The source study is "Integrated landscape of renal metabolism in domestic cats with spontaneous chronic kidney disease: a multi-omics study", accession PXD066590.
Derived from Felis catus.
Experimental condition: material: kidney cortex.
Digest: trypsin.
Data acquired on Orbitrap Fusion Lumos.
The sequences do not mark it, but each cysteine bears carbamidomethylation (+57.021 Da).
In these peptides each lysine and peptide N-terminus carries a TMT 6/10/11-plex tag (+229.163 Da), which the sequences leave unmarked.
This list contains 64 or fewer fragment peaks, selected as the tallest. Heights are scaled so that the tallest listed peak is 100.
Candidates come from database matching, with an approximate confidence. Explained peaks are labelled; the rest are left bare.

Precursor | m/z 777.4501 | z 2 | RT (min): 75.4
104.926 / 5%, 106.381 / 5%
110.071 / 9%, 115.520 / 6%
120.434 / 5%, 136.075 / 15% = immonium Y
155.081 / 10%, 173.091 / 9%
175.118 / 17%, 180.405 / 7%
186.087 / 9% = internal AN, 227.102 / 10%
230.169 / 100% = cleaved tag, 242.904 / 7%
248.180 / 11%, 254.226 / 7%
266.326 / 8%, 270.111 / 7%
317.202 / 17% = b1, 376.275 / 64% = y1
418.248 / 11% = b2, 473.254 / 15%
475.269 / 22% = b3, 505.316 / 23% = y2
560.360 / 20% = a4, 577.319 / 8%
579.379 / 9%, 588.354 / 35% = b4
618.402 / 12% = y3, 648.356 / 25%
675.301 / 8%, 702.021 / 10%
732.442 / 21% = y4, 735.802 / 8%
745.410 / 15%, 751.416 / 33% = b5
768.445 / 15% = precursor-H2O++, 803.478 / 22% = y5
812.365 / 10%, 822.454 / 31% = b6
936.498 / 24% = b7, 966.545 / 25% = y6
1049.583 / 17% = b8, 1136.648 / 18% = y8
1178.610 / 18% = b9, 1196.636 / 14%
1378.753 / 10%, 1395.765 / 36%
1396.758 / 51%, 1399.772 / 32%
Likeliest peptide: STGLYANLEK (confidence 0.99)
Chemical formula: C64[13C]8H118N14[15N]2O21
Theoretical neutral mass: 1552.8867 Da
Error: -0.6 ppm
Matched intensity: 60%
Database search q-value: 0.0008
Precursor neutral mass: 1552.886 Da
Cleavage: one end was not made by the enzyme